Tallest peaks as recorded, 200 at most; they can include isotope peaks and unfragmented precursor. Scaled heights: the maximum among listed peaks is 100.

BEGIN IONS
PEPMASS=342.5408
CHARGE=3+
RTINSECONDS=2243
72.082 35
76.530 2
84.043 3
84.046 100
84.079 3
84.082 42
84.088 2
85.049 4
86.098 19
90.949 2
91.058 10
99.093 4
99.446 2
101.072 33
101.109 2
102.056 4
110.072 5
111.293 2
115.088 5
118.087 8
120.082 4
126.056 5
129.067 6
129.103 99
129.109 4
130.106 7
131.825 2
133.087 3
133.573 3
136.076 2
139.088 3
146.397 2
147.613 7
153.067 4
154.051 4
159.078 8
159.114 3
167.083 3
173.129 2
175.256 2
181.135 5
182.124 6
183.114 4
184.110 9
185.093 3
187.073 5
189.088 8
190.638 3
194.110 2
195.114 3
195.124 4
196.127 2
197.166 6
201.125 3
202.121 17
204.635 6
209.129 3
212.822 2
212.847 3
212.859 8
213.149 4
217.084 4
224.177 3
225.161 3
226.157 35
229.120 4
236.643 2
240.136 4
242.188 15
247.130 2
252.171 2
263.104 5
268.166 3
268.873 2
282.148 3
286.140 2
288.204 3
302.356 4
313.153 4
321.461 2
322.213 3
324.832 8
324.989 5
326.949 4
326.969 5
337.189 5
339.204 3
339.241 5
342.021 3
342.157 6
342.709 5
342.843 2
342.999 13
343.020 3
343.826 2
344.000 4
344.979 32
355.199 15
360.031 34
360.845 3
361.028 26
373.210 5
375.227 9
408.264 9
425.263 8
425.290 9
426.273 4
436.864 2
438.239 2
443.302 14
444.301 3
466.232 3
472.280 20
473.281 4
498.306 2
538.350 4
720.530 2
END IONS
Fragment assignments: 84.046 is imm(E-H2O); 84.082 is imm(K-NH3); 72.082 is imm(V); 101.072 is imm(Q); 472.280 is y4; 86.098 is imm(L/I); 242.188 is b2; 375.227 is y3; 408.264 is b4-H2O; 118.087 is y1; 204.635 is b4-H2O^2+; 339.241 is b3; 229.120 is y2-H2O; 102.056 is imm(E); 426.273 is b4; 473.281 is y4 isotope; 225.161 is b2-NH3; 224.177 is b2-H2O; 322.213 is b3-NH3; 236.643 is y4^2+; 101.109 is a1; 247.130 is y2
Proposed peptides:
#1 KLPSQPKEV, probability 0.99
Theoretical neutral mass: 1024.5917 Da; Mass error: +8.6 ppm; Bonds covered: 7 of 8; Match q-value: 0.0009; Protein's organism: Homo sapiens; Measured neutral mass: 1024.601 Da

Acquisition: The sample was sourced from Homo sapiens. The sample: strain: HAP1; material: cultured cells; extract: HLA class I immunopeptides (W6/32 immunoprecipitation). No protease was added before measurement. Measured on Q Exactive HF (HCD).